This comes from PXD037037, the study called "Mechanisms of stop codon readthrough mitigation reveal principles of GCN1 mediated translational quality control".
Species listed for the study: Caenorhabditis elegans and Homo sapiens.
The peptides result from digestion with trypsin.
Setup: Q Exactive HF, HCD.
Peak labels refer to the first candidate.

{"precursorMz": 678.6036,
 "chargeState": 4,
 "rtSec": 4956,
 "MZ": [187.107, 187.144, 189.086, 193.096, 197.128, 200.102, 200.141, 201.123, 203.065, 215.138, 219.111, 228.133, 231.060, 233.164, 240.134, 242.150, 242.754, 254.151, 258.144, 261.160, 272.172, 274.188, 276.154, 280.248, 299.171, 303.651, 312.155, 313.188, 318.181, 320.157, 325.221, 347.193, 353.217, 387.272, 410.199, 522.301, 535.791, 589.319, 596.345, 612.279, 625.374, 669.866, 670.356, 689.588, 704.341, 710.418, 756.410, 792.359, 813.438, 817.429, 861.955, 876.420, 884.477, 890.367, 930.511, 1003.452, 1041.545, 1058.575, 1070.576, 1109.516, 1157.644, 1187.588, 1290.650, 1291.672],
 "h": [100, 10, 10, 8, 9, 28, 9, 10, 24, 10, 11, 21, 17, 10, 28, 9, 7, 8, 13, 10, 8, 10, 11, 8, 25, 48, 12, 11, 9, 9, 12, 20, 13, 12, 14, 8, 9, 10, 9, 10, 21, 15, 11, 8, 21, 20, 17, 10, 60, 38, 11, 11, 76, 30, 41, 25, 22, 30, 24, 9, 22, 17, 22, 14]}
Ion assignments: 884.477: y8, 813.438: y7, 203.065: a2, 1070.576: y9, 1290.650: y11, 625.374: y5, 231.060: b2, 756.410: y6, 325.221: int KPV, 387.272: y3, 313.188: y5^2, 861.955: y15^2, 876.420: b8, 274.188: y2, 535.791: y9^2, 320.157: int TAF, 318.181: int FLG, 254.151: y4-17^2
Call: DDPSKPVHLTAFLGYK[Carboxymethyl]AGMTHIVR (uncertain, 40%)
Measured neutral mass: 2710.385 Da